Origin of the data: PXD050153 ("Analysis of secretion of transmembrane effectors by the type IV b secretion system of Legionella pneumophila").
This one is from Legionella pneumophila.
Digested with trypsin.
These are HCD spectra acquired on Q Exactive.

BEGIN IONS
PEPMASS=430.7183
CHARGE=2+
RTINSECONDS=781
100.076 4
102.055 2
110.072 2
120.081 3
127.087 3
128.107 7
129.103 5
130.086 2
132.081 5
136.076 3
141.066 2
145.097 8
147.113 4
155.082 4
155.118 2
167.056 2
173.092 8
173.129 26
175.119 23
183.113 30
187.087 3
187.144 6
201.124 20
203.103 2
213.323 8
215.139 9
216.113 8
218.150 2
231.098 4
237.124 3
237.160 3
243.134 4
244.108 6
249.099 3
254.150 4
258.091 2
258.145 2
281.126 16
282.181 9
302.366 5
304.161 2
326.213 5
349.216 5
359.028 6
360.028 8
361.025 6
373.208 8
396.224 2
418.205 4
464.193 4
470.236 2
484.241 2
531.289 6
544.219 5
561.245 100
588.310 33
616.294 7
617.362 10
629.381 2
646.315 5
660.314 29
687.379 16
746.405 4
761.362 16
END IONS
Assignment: VTVPC(cam)ER (confident)
Mods: carbamidomethylation on C5 | Monoisotopic mass: 859.4222 Da | Precursor error: -0.2 ppm | Bonds covered: 6 of 6 | Neutral mass: 859.422 Da | Cleavage: one end was not made by the enzyme | Stretches of unproven order: none
Assignments:
mz,ion
102.055,Imm-E
173.129,a2
175.119,y1
183.113,b2-H2O
201.124,b2
258.091,int. PC(cam)
281.126,y4++
282.181,b3-H2O
304.161,y2
464.193,y3
544.219,y4-NH3
561.245,y4
660.314,y5
761.362,y6